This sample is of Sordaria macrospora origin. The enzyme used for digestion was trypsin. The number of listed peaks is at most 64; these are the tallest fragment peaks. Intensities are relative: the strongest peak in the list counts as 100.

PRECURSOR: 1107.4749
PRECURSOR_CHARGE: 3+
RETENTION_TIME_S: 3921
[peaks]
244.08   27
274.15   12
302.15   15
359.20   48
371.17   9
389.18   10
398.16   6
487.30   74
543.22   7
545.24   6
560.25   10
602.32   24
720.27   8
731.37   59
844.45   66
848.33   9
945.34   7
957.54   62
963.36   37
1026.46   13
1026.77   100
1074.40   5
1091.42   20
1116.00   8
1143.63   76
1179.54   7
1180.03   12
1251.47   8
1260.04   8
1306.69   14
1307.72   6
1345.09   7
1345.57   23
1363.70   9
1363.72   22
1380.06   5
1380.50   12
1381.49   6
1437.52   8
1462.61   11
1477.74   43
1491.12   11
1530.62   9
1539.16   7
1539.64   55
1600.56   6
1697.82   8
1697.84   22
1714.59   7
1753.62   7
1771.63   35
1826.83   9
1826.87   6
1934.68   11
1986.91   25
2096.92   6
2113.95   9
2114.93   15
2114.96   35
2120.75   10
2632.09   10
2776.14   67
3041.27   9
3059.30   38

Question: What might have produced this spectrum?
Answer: DQPGFSGNC(cam)GADGAC(cam)EGYNGYWLIEDKPSR (0.99)

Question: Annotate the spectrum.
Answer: 302.15: int(PGF), 359.20: y3, 389.18: int(PGFS), 398.16: b4, 487.30: y4, 545.24: b5, 560.25: int(PGFSGN), 602.32: y5, 731.37: y6, 844.45: y7, 945.34: b9-H2O, 957.54: y8, 963.36: b9, 1074.40: b11-NH3, 1091.42: b11, 1143.63: y9, 1179.54: y21^2, 1306.69: y10, 1345.09: y24^2, 1363.70: y11, 1380.06: y25-NH3^2, 1477.74: y12, 1530.62: y28-NH3^2, 1539.16: y28^2, 1697.82: y14, 1826.87: y15, 1986.91: y16, 2096.92: y18-H2O, 2114.96: y18, 2632.09: y23, 2776.14: y25, 3041.27: b28-H2O, 3059.30: b28